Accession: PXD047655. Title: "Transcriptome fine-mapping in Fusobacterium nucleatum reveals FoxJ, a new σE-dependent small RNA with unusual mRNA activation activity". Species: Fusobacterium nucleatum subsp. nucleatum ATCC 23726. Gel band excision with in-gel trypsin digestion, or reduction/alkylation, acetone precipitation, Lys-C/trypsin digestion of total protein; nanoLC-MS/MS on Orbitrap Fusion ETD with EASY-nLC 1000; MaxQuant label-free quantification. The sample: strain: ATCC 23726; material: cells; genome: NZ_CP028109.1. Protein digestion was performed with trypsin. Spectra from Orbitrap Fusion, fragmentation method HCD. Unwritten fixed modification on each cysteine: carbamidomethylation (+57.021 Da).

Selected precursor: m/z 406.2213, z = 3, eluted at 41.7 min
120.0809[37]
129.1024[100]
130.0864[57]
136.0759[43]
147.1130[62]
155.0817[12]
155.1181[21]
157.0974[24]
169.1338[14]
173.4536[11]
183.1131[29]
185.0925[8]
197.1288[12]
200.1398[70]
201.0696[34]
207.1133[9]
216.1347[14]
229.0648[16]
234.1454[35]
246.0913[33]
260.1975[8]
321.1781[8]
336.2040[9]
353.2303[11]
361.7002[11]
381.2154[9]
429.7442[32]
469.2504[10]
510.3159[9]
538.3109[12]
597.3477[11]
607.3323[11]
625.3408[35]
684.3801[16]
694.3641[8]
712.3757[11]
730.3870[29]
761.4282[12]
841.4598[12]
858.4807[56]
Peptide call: MNLPVRGQSSK
Posterior probability: 0.99
Alternatives: none
Mods: none | Monoisotopic mass: 1215.6394 Da | Precursor mass error: +2.2 ppm | Bond coverage: 6 of 10 | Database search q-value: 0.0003 | Source protein: Small ribosomal subunit protein uS13 (rpsM, Q8RE41) | Position in protein: 93-103 | Order not fixed by the main ion series: M1-N2, V5-Q8
Annotation:
- 147.1130: y1 +K
- 234.1454: y2 +S
- 321.1781: y3 +S
- 761.4282: y7
- 381.2154: y7^2+
- 858.4807: y8 +P
- 429.7442: y8^2+
- 246.0913: b2 +MN
- 129.1024: y1-18
- 130.0864: y1-17
- 216.1347: y2-18
- 841.4598: y8-17
- 229.0648: b2-17
- 353.2303: internal PVR
- 538.3109: internal PVRGQ
- 625.3408: internal PVRGQS